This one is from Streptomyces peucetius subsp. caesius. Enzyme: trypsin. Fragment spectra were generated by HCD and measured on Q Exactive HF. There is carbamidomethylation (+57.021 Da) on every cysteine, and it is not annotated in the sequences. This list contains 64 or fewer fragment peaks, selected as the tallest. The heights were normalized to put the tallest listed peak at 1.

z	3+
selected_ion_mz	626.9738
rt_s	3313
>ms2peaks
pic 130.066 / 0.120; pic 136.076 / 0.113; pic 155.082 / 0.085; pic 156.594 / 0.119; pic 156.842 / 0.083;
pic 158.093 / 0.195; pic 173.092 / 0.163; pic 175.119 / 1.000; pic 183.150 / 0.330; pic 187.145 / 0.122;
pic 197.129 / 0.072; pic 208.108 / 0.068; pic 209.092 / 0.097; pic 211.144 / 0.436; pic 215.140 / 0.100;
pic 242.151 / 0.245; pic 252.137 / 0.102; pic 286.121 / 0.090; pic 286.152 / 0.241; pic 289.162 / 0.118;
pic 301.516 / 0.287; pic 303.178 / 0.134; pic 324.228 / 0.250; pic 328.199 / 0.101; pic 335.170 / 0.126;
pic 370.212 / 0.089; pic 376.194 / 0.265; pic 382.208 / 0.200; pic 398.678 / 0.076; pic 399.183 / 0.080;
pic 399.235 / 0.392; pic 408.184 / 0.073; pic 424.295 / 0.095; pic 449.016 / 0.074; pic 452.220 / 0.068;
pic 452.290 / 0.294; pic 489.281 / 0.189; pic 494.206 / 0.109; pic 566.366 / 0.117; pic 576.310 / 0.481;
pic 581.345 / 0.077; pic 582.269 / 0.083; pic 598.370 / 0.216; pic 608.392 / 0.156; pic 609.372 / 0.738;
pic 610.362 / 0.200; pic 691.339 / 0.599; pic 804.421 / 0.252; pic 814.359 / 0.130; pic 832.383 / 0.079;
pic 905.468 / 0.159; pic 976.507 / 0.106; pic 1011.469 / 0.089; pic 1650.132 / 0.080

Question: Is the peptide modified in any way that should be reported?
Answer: None.

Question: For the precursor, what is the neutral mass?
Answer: M = (m/z − 1.00728) × 3 = 1877.900 Da.

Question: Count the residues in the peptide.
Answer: The peptide has 19 residues.

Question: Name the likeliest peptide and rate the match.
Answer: QPAMTAMTAATLDSLSGGR
Estimated confidence: high, 99%
Not ruled out: none

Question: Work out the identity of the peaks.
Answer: 158.093 (y1-NH3), 175.119 (y1), 208.108 (b2-H2O), 209.092 (b2-NH3), 289.162 (y3), 376.194 (y4), 489.281 (y5), 576.310 (y6), 582.269 (b6-H2O), 691.339 (y7), 804.421 (y8), 814.359 (b8-H2O), 905.468 (y9), 976.507 (y10)